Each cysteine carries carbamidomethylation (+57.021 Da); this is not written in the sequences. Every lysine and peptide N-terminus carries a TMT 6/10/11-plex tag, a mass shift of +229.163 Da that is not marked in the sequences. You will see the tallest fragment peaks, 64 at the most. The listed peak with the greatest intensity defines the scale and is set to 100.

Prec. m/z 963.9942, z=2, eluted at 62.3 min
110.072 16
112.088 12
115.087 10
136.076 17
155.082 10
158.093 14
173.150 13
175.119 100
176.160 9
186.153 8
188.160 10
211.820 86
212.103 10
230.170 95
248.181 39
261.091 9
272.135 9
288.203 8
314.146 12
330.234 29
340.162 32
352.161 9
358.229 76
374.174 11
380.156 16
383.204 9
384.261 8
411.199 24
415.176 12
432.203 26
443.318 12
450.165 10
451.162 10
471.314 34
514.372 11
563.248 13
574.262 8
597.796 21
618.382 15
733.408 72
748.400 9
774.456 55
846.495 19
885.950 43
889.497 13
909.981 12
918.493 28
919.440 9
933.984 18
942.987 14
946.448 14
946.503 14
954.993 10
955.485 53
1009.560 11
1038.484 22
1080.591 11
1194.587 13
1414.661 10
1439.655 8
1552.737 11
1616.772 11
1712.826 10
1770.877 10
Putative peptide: QIFDLYACVRPCR (prob. 99%)
Modified residues: only the fixed ones
Molecular formula: C82[13C]4H136N23[15N]O22S2
Calculated monoisotopic mass: 1925.9807 Da
Explained intensity: 50%
Order not fixed by the main ion series: C8-R10, P11-C12
Assigned peaks: R-NH3 immonium = 112.088, Y immonium = 136.076, y1-NH3 = 158.093, y1 = 175.119, intact tag = 230.170, a1 = 330.234, b1 = 358.229, y3-NH3 = 415.176, y3 = 432.203, a2 = 443.318, b2 = 471.314, y9^2 = 597.796, b3 = 618.382, b4 = 733.408, b10^2 = 748.400, b5 = 846.495, precursor-H2O^2 = 954.993, precursor-NH3^2 = 955.485, b6 = 1009.560, b7 = 1080.591, y9 = 1194.587, y11-NH3 = 1439.655, y12-NH3 = 1552.737

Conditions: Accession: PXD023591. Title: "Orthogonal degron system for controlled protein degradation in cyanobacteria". In terms of species, the sample is from Synechococcus elongatus PCC 7942 = FACHB-805. Sample details: strain: PCC 7942; method: TMT labelling, nanoLC-MS/MS Q Exactive HF-X, HCD DDA; mixed conditions: uninduced, 2 h induced, 4 h induced degron system (3 replicates each). Digestion of the proteins employed trypsin.